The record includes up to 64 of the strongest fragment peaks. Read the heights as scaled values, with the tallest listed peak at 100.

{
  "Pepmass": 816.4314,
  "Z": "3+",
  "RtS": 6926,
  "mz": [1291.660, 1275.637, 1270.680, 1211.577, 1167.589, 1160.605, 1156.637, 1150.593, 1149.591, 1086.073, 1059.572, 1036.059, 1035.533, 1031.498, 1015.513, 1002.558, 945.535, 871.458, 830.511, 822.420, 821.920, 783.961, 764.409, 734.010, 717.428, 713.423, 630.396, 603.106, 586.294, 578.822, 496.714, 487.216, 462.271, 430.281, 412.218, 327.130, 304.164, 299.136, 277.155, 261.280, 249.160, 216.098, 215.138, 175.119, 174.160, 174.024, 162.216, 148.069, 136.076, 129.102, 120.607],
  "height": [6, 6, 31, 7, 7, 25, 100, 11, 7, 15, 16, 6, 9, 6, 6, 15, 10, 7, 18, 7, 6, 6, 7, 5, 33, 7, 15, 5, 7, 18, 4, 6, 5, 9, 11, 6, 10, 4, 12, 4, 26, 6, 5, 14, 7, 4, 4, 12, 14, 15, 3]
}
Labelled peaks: 1156.637 [y12], 717.428 [y7], 1270.680 [y13], 249.160 [a2], 1160.605 [b10-NH3], 578.822 [y12++], 830.511 [y8], 1059.572 [y11], 630.396 [y6], 1002.558 [y10], 1086.073 [y21++], 175.119 [y1], 136.076 [imm. Y], 277.155 [b2], 945.535 [y9], 1035.533 [y20++], 430.281 [y4], 1167.589 [y22++], 871.458 [y17++], 822.420 [y16++ isotope], 764.409 [y15++], 327.130 [int. PGGD], 1291.660 [b11], 216.098 [int. TN], 821.920 [y16++], 1031.498 [b9-H2O], 487.216 [int. DEKN], 215.138 [int. TL]
Candidates:
  LYTNTLVDEKNPGGDISSLALAR | firm
PTMs: none
Elemental formula: C106H175N29O37
Bonds covered: 16 of 22
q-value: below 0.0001
From protein: Integrin alpha pat-2 (pat-2, P34446)
Protein positions: 1098-1120
Species: Caenorhabditis elegans
Observed mass: 2446.272 Da
Stretches of unproven order: N4-L6, E9-K10, S18-L19, A20-A22

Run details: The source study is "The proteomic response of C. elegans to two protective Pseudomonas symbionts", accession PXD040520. The sample derives from Caenorhabditis elegans. Recorded for this sample: material: whole body; genotype: wild type; treatment: Escherichia coli OP50 (control); time: 12 h post L4 (young adult); medium: peptone-free medium plates. The digesting enzyme was trypsin. Fragmentation was carried out by HCD, with Orbitrap Fusion Lumos as the instrument.